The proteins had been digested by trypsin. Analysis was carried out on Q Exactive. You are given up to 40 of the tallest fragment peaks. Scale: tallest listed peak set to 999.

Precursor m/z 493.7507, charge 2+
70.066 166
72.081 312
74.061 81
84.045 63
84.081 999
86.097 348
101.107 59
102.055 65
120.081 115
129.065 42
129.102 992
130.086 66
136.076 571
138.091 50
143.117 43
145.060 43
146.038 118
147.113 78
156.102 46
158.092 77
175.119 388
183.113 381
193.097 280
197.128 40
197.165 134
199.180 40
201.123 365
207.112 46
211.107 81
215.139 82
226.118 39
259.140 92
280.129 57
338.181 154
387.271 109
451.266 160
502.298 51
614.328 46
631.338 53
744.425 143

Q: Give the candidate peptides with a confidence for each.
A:
1) EVSGYIYR: 99%

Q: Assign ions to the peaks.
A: immonium Y 136.08, y1 175.12, a2 201.12, immonium L/I 86.10, immonium V 72.08, y3 451.27, y2 338.18, b2-H2O 211.11, y1-NH3 158.09, a1 102.06, immonium E-H2O 84.05, y4 614.33
Probably mixed in: KIIEDLVR [z=2] - y3 387.27, y4 502.30, y5 631.34, y6 744.43